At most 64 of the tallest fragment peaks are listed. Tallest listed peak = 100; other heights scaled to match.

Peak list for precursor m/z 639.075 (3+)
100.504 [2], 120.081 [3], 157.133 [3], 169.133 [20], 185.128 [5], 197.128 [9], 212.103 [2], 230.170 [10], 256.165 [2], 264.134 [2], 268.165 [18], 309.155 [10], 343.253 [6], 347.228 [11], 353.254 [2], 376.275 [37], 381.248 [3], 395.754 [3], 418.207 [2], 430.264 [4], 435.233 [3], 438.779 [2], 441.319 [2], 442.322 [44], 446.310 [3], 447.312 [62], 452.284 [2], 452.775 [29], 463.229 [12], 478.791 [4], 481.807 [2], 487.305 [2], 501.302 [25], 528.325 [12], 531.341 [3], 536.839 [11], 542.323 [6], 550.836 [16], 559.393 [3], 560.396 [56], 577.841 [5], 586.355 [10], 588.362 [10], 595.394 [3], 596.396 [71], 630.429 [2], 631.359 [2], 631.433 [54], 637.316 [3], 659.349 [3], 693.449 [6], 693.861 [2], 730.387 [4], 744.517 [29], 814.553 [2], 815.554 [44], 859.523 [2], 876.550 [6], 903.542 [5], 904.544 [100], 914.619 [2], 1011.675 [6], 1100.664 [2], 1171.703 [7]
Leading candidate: [TMT6plex]-IVPGPPNPVAIALAK[TMT6plex]
Probability: 99%
PTMs: a TMT 6/10/11-plex tag on the N-terminus and a TMT 6/10/11-plex tag on K15
Bonds covered: 12 of 14
From protein: Translocation protein SEC62 (CTHT_0038490, G0S8L3)
Neutral mass: 1914.203 Da
Ion assignments:
376.275 y1
447.312 y2
560.396 y3
631.433 y4
744.517 y5
815.554 y6
914.619 y7
1011.675 y8
343.253 b1
442.322 b2
596.396 b4
693.449 b5
904.544 b7
1100.664 b9
1171.703 b10
876.550 a7
157.133 int AI-CO
169.133 int VP-CO
185.128 int AI
197.128 int VP
212.103 int PN
256.165 int AIA
268.165 int PVA
309.155 int PPN
381.248 int PVAI
452.284 int PVAIA
463.229 int PGPPN
230.170 cleaved tag

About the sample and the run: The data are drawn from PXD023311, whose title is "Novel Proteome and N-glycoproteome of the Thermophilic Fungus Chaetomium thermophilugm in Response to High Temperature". The origin of the sample is Thermochaetoides thermophila. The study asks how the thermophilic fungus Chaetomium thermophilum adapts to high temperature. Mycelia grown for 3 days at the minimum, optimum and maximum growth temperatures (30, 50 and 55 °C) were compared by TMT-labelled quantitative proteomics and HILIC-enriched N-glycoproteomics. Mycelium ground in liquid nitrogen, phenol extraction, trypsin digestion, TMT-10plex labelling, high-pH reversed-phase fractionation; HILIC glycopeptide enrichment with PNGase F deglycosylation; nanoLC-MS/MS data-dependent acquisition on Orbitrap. The sample: strain: CGMCC 3.17990; material: mycelium; medium: CCM medium; time: 3 days growth; temperature: 30, 50 and 55 °C mixed in one TMT set; fraction: 17. The enzyme used for digestion was trypsin. Instrument: Q Exactive Plus (fragmentation by HCD).